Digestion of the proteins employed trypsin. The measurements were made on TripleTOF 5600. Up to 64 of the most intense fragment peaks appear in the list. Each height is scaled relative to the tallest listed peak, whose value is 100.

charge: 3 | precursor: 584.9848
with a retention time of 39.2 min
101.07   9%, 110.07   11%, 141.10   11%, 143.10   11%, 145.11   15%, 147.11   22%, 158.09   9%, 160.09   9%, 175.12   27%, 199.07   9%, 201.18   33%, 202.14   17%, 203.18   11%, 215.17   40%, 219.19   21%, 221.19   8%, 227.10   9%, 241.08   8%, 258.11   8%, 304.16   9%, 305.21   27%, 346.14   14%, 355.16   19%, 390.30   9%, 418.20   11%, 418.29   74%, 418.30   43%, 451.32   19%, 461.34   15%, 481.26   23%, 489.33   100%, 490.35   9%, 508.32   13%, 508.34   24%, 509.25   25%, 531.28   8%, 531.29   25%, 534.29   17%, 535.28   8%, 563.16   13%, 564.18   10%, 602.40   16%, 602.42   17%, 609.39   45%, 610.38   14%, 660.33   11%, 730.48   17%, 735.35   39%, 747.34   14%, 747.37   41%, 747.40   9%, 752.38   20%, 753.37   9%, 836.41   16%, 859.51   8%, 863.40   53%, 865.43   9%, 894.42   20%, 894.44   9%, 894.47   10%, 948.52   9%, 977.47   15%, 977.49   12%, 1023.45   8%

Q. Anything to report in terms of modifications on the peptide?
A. Yes, the peptide bears an iTRAQ 8-plex tag on the N-terminus.

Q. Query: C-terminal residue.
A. R = arginine.

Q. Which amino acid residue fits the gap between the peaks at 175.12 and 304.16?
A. The separation is 129.04, consistent with glutamate (E) at residue mass 129.04.

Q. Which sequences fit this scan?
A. {"[iTRAQ8plex]-LALQEFSELNER": "99%"}

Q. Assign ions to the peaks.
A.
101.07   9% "immonium Q", 110.07   11% "none", 141.10   11% "none", 143.10   11% "none", 145.11   15% "none", 147.11   22% "none", 158.09   9% "y1-17", 160.09   9% "none", 175.12   27% "y1", 199.07   9% "none", 201.18   33% "none", 202.14   17% "none", 203.18   11% "none", 215.17   40% "none", 219.19   21% "none", 221.19   8% "none", 227.10   9% "none", 241.08   8% "none", 258.11   8% "none", 304.16   9% "y2", 305.21   27% "intact tag", 346.14   14% "none", 355.16   19% "none", 390.30   9% "a1", 418.20   11% "y3", 418.29   74% "b1", 418.30   43% "none", 451.32   19% "none", 461.34   15% "a2", 481.26   23% "none", 489.33   100% "b2", 490.35   9% "none", 508.32   13% "none", 508.34   24% "none", 509.25   25% "none", 531.28   8% "none", 531.29   25% "y4", 534.29   17% "none", 535.28   8% "none", 563.16   13% "none", 564.18   10% "none", 602.40   16% "none", 602.42   17% "b3", 609.39   45% "none", 610.38   14% "none", 660.33   11% "y5", 730.48   17% "b4", 735.35   39% "none", 747.34   14% "none", 747.37   41% "y6", 747.40   9% "none", 752.38   20% "none", 753.37   9% "none", 836.41   16% "none", 859.51   8% "b5", 863.40   53% "none", 865.43   9% "none", 894.42   20% "none", 894.44   9% "y7", 894.47   10% "none", 948.52   9% "none", 977.47   15% "none", 977.49   12% "none", 1023.45   8% "none"

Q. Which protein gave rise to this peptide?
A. non-specific serine/threonine protein kinase (CDC42BPB, A0ABI7X6C2), residues 572 to 583.

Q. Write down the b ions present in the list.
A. b1, b2, b3, b4 and b5.

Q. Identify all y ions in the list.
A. y1, y2, y3, y4, y5, y6 and y7.

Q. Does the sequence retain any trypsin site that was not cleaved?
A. No missed sites.